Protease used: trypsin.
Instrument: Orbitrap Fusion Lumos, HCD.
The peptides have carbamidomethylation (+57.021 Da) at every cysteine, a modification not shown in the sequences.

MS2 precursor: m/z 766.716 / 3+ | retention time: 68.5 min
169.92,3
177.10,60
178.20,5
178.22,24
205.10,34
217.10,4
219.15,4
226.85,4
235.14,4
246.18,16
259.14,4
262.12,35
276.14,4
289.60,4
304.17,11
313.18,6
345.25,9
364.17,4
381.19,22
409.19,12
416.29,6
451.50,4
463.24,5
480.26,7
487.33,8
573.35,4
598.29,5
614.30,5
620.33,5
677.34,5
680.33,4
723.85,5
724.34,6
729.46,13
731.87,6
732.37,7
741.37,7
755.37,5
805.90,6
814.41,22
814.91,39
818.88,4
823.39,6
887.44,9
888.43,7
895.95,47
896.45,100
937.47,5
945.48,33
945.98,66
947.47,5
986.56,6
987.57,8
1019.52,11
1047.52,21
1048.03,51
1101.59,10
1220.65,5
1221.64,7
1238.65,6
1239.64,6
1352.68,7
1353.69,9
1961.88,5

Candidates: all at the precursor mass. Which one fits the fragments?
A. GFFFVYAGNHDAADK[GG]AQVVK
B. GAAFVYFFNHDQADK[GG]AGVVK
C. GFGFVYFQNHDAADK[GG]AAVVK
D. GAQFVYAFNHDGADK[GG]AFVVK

Answer: C
The b and y ions that match come to 5 for A, 2 for B, 15 for C and 2 for D.

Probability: 99%
Peaks accounted for: 246.18 [y2]; 345.25 [y3]; 416.29 [y4]; 487.33 [y5]; 729.46 [y6]; 986.56 [y9]; 1101.59 [y10]; 1238.65 [y11]; 814.41 [y14++]; 895.95 [y15++]; 945.48 [y16++]; 1047.52 [y18++]; 205.10 [b2]; 262.12 [b3]; 409.19 [b4]; 1220.65 [y11-H2O]; 731.87 [y13-H2O++]; 732.37 [y13-NH3++]; 805.90 [y14-NH3++]; 177.10 [a2]; 381.19 [a4]; 276.14 [FQ internal]; 304.17 [GFV internal]; 814.91 [y14++ isotope]; 896.45 [y15++ isotope]; 945.98 [y16++ isotope]; 1048.03 [y18++ isotope]; 1221.64 [y11-H2O isotope]